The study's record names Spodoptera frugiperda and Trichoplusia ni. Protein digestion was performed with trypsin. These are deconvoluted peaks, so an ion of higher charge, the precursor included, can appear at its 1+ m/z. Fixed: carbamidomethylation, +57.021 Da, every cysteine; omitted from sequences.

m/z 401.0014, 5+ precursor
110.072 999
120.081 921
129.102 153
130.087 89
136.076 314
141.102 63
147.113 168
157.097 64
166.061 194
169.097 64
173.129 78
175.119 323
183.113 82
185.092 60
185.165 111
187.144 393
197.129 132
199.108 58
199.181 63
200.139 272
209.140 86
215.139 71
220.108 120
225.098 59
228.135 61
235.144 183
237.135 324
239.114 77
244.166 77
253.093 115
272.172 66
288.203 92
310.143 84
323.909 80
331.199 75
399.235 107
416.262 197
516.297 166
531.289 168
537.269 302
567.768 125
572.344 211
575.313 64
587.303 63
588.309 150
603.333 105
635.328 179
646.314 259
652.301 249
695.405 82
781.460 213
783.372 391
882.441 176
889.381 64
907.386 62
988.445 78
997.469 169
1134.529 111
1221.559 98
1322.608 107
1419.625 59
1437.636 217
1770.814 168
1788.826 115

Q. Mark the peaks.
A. 110.072 [Imm-H] | 175.119 [y1] | 185.165 [a2] | 288.203 [y2] | 399.235 [y3-NH3] | 416.262 [y3] | 531.289 [y4] | 567.768 [y9^2+] | 646.314 [y5] | 783.372 [y6] | 882.441 [y7] | 997.469 [y8] | 1134.529 [y9] | 1221.559 [y10] | 1322.608 [y11] | 1419.625 [y12-H2O] | 1437.636 [y12] | 1770.814 [y15-H2O] | 1788.826 [y15]

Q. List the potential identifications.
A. LVHTIDTSHDVHDDQLR, 99%

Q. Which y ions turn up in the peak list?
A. y1, y2, y3, y4, y5, y6, y7, y8, y9, y10, y11, y12 and y15.